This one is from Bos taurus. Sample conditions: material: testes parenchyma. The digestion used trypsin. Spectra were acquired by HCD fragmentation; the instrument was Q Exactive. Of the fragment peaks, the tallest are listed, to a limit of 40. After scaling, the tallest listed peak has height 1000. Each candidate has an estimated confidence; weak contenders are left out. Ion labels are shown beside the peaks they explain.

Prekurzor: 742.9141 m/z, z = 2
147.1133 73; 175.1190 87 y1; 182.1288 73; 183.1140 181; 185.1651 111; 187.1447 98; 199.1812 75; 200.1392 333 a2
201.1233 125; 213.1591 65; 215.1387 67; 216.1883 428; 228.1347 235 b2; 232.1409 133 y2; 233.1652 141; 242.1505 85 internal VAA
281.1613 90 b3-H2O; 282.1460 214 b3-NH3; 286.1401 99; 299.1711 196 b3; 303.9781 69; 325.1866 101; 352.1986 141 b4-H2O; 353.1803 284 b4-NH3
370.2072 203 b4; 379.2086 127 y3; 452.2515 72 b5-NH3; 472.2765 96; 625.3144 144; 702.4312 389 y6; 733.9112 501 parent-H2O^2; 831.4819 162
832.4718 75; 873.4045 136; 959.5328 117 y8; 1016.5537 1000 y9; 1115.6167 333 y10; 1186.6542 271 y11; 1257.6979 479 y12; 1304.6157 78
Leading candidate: QVAAVGQEPLLFGR
Chance of being right: 0.99
Alternative assignments: none
Modifications: none
Chemical formula: C67H109N19O19
Monoisotopic mass: 1483.8147 Da
Mass error: -0.7 ppm
Share of listed intensity explained: 69%
Protein's organism: Bos taurus
Observed mass: 1483.814 Da
Order not shown by the fragments: Q1-V2, Q7-E8, P9-L11